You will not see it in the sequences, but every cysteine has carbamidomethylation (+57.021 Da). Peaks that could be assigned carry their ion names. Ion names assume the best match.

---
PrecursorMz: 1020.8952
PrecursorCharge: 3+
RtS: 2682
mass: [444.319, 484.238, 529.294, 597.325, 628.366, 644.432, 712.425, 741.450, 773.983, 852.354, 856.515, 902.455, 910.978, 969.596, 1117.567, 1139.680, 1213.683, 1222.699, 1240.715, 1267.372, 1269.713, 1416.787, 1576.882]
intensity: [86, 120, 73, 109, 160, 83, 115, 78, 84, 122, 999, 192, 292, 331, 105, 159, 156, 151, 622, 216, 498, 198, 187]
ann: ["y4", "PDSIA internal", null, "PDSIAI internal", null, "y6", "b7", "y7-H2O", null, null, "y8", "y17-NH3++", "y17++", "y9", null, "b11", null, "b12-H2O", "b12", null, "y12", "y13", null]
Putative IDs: {"LGDITIVKDAITPGSYFGNEIPDSIAIIK": "90%"}
Bonds covered: 9 of 28; Taxon: Arabidopsis thaliana; Order taken from the database: L1-V7, K8-I11, P13-Y16, G18-E20, P22-D23, S24-I25, A26-K29

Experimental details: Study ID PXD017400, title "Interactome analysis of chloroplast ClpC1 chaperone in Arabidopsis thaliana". The sample is from Arabidopsis thaliana. Sample conditions: material: rosette leaf, StrepTactin affinity eluate. The peptides come from proteins digested with trypsin. Recorded on Q Exactive.